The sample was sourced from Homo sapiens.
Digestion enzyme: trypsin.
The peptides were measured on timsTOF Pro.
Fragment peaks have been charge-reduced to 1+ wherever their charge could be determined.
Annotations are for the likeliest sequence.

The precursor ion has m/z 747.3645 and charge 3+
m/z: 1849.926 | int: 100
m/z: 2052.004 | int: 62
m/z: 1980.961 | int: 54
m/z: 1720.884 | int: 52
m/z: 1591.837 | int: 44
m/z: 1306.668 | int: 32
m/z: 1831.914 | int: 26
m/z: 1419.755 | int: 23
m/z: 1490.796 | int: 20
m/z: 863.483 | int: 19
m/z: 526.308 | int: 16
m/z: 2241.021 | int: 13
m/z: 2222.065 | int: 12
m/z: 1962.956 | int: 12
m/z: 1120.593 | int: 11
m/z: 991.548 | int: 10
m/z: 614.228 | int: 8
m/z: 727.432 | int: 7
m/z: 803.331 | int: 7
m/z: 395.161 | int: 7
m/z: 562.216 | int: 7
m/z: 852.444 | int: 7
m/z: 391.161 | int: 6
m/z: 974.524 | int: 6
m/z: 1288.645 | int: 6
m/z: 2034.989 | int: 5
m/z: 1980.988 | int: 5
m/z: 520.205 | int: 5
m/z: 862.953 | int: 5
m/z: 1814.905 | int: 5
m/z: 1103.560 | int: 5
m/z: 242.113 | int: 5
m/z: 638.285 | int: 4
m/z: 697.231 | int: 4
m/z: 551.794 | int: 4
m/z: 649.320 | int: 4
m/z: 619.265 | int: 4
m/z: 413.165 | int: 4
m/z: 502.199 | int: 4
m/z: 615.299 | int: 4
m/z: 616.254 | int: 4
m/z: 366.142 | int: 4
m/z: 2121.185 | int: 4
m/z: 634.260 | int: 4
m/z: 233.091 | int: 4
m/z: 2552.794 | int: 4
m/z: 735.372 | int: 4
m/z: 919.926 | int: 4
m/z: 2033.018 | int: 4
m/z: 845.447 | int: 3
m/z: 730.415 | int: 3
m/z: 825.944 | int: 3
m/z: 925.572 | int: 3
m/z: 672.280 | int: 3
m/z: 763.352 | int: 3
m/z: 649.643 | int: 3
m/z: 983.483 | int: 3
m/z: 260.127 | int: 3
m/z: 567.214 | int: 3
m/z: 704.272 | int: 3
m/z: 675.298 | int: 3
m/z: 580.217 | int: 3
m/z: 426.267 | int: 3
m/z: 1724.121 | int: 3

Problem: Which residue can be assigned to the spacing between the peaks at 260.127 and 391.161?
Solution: The step is 131.034; methionine (M) has residue mass 131.040 and matches it.

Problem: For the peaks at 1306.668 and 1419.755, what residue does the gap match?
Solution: The gap amounts to 113.087; the matching residue is leucine or isoleucine (L/I) at residue mass 113.084.

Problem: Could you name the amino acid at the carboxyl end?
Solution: R (arginine).

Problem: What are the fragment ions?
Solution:
242.113	b3-18
260.127	b3
391.161	b4
502.199	b5-18
520.205	b5
526.308	y4
551.794	y9-18^2+
803.331	b8-18
852.444	y14-17^2+
863.483	y7
974.524	y8-17
991.548	y8
1103.560	y9-17
1120.593	y9
1288.645	y10-18
1306.668	y10
1419.755	y11
1490.796	y12
1591.837	y13
1720.884	y14
1831.914	y15-18
1849.926	y15
1962.956	y16-18
1980.961	y16
2034.989	y17-17
2052.004	y17

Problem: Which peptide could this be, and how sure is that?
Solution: {"STAMEETAIWEQHTVTLHR": "secure"}

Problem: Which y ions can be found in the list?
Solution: y4, y7, y8, y9, y10, y11, y12, y13, y14, y15, y16 and y17.

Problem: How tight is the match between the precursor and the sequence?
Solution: Calculated m/z 747.3637 implies an error of +1.1 ppm.

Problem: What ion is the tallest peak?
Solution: m/z 1849.926 is y15: the last 15 residues (EETAIWEQHTVTLHR), charge 1+.

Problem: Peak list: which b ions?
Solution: b3, b4 and b5.